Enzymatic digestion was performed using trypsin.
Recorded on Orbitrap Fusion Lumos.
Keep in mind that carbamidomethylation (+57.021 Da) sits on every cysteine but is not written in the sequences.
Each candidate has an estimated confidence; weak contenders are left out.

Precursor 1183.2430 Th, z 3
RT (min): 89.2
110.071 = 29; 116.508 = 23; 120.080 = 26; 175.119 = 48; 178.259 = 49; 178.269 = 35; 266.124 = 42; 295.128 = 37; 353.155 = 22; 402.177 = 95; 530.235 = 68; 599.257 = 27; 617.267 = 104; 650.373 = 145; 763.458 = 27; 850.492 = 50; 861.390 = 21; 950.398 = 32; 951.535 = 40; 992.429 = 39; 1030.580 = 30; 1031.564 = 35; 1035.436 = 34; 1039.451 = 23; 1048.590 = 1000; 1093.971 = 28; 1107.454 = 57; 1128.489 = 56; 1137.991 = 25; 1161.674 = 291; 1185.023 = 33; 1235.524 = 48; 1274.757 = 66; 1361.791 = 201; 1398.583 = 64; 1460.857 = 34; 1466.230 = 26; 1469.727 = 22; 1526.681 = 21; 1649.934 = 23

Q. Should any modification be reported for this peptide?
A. No.

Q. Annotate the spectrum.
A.
  175.119 y1 +R
  650.373 y5
  763.458 y6 +L
  850.492 y7 +S
  951.535 y8 +T
  1048.590 y9 +P
  1161.674 y10 +L
  1274.757 y11 +I
  1361.791 y12 +S
  1460.857 y13 +V
  1466.230 y25^2
  402.177 b3 +TYH
  530.235 b4 +Q
  617.267 b5 +S
  861.390 b7 +PF
  992.429 b8 +M
  1107.454 b9 +D
  1235.524 b10 +Q
  1398.583 b11 +Y
  1526.681 b12 +K
  950.398 b15^2 +EED
  1093.971 b18^2 +STV
  1030.580 y9-18
  1031.564 y9-17
  599.257 b5-18
  1035.436 b17-18^2
  1128.489 b19-18^2
  1185.023 b20-18^2
  266.124 int(HQ)
  353.155 int(HQS)
  110.071 H immonium
  120.080 F immonium

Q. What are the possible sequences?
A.
1. TYHQSPFMDQYKEEDSTVSILPTSLPQIHR | confident

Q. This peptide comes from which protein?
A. Carbon catabolite-derepressing protein kinase (SNF1, P06782), residues 450 to 479.

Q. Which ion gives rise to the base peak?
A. Ion y9 is the peak at m/z 1048.590: the last 9 residues (PTSLPQIHR), charge 1+.